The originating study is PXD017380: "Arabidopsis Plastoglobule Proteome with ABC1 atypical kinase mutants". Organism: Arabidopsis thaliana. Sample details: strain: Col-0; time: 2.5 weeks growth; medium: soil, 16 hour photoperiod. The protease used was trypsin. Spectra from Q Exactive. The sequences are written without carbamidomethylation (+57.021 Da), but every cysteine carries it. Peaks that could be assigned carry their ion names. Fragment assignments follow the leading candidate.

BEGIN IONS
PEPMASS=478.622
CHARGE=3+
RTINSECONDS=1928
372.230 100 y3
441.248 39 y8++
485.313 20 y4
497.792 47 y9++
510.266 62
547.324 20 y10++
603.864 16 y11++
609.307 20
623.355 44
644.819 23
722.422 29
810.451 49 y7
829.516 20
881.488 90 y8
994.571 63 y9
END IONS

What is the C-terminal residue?
Lysine, K.

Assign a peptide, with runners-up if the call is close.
{"NILVIASTHIPQK": "99%"}

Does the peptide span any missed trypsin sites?
No site was missed.

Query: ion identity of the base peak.
The ion observed at m/z 372.230 is y3. It represents the last 3 residues (PQK), charge 1+.

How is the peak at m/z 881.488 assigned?
The peak at m/z 881.488 belongs to y8, i.e. the last 8 residues (ASTHIPQK), charge 1+.